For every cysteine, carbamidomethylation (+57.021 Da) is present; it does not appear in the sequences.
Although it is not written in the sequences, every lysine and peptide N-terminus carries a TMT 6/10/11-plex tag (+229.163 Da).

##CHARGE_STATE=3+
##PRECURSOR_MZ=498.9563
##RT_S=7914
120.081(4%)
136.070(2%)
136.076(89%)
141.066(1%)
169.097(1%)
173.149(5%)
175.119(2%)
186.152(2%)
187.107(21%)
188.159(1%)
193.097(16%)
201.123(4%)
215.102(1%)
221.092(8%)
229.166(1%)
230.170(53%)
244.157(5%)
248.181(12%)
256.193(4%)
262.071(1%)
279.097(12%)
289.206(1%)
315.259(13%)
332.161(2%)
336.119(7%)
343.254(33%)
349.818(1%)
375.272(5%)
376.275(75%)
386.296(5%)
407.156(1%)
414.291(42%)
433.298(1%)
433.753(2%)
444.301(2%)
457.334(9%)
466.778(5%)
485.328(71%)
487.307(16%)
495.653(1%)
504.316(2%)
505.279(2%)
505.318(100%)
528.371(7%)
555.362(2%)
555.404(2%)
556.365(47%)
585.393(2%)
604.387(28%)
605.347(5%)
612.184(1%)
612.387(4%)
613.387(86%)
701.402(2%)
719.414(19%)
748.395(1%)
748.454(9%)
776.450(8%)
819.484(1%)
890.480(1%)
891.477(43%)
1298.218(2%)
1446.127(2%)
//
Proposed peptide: LAAAGYDVEK
Confidence: 99%
Chemical formula: C62[13C]8H113N13[15N]2O20
Cleavages seen: 9 of 9
Measured neutral mass: 1493.847 Da
Termini: one end was not made by the enzyme
Identified fragments: Y immonium at 136.076 | int. DV-CO at 187.107 | int. GY-CO at 193.097 | int. DV at 215.102 | int. GY at 221.092 | intact tag at 230.170 | y(2)-H2O++ at 244.157 | int. YD at 279.097 | a(1) at 315.259 | int. GYD at 336.119 | b(1) at 343.254 | y(1) at 376.275 | a(2) at 386.296 | int. AGYD at 407.156 | b(2) at 414.291 | a(3) at 457.334 | b(3) at 485.328 | y(2)-H2O at 487.307 | y(2) at 505.318 | a(4) at 528.371 | b(4) at 556.365 | a(5) at 585.393 | y(3) at 604.387 | b(5) at 613.387 | y(4)-H2O at 701.402 | y(4) at 719.414 | a(6) at 748.454 | b(6) at 776.450 | b(7) at 891.477

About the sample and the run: Species of origin: Homo sapiens. Sample details: material: lung tissue; clinical group: never-smoker lung adenocarcinoma without EGFR or ALK alteration; extract: tryptic peptides, high-pH reversed-phase fraction, global proteome; fraction: 20. Cleavage enzyme: trypsin. Mass spectrometer Q Exactive, fragmentation HCD.